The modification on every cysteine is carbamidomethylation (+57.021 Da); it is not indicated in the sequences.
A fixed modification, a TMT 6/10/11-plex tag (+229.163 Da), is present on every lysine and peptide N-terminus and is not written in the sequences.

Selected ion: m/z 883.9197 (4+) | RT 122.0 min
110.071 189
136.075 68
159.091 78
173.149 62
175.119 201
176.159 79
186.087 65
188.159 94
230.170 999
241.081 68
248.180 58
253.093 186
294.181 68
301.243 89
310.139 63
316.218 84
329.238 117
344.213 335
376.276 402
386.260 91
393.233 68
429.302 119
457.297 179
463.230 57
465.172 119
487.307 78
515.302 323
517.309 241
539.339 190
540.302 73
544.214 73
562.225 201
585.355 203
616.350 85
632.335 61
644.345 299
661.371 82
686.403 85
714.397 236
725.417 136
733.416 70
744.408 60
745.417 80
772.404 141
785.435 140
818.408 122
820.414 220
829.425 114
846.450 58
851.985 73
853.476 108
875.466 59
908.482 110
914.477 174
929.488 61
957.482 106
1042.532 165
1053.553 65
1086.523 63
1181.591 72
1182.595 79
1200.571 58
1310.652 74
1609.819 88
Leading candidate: VGEEQGQENPPDHDPIHDQSWYLDQTLR
Estimated probability: 0.99
Mods: only the fixed ones | Elemental formula: C150[13C]4H227N42[15N]O53 | Monoisotopic mass: 3531.6494 Da | Intensity explained: 50% | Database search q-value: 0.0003 | Residues whose order the peaks leave open: P10-Q19, S20-W21, Q25-L27
Fragment matches: 110.071 is Imm-H, 136.075 is Imm-Y, 159.091 is Imm-W, 175.119 is y_1, 230.170 is tag ion, 301.243 is a_1, 310.139 is internal-PPD, 329.238 is b_1, 386.260 is b_2, 463.230 is internal-WYL, 465.172 is internal-PDHD, 487.307 is a_3, 515.302 is b_3, 517.309 is y_4, 562.225 is internal-PPDHD, 616.350 is a_4, 632.335 is y_5, 644.345 is b_4, 744.408 is a_5, 745.417 is y_6, 772.404 is b_5, 829.425 is b_6, 908.482 is y_7, 929.488 is a_7, 957.482 is b_7, 1086.523 is b_8, 1181.591 is y_9, 1182.595 is y_9 iso1, 1200.571 is b_9

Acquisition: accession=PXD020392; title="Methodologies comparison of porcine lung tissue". The sample is from Sus scrofa domesticus. Cleaved with trypsin. Instrument used: Orbitrap Fusion Lumos. Fragmentation used: HCD.